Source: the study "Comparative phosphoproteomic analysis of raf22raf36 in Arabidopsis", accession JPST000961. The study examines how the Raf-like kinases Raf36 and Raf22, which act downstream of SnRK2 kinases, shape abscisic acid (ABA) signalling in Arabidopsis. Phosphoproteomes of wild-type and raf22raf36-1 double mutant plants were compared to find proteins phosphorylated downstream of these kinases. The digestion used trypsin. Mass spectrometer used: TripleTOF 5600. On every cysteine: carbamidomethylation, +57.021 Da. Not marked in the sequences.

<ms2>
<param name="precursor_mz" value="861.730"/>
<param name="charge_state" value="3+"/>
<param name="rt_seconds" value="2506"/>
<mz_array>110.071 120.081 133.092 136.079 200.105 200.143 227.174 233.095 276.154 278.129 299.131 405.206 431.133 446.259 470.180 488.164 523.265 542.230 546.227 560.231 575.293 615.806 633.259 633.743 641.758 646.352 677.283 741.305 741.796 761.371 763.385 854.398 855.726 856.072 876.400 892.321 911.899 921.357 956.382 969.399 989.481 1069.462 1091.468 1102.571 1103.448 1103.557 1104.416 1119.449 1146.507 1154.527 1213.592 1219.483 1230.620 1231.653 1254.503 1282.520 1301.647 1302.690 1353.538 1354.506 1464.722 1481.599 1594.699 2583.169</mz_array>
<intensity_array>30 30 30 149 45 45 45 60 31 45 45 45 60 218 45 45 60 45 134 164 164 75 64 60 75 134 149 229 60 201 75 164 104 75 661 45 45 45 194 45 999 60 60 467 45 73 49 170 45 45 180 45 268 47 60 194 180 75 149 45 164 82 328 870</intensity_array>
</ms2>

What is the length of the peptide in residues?
Number of residues: 23.

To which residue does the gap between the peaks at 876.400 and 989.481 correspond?
The step is 113.081; leucine or isoleucine (L/I) has residue mass 113.084 and matches it.

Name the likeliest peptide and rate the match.
NLGHTGDM(+15.99)NYYAQLIDDAEGLEK
Conf.: 99%
Alternatives: -

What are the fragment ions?
  276.154 y2
  446.259 y4
  575.293 y5
  646.352 y6
  761.371 y7
  876.400 y8
  989.481 y9
  1102.571 y10
  1230.620 y11
  615.806 y11(2+)
  1301.647 y12
  1464.722 y13
  523.265 b5
  956.382 b9
  1119.449 b10
  560.231 b10(2+)
  1282.520 b11
  641.758 b11(2+)
  1353.538 b12
  677.283 b12(2+)
  1481.599 b13
  741.305 b13(2+)
  1594.699 b14
  854.398 b15(2+)
  911.899 b16(2+)
  1069.462 b19(2+)
  1154.527 b21(2+)
  1213.592 y11-NH3
  470.180 b9-NH3(2+)
  633.259 b11-NH3(2+)
  200.143 a2
  855.726 precursor-H2O(3+)
  2583.169 precursor
  200.105 int(AQ)
  227.174 int(LI)
  110.071 H immonium

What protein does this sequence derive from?
Importin subunit alpha-1 (IMPA1, Q96321), residues 448 to 470.

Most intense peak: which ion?
The ion observed at m/z 989.481 is y9. It represents the last 9 residues (IDDAEGLEK), charge 1+.

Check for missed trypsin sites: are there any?
It has none.

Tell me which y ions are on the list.
y2, y4, y5, y6, y7, y8, y9, y10, y11, y12 and y13.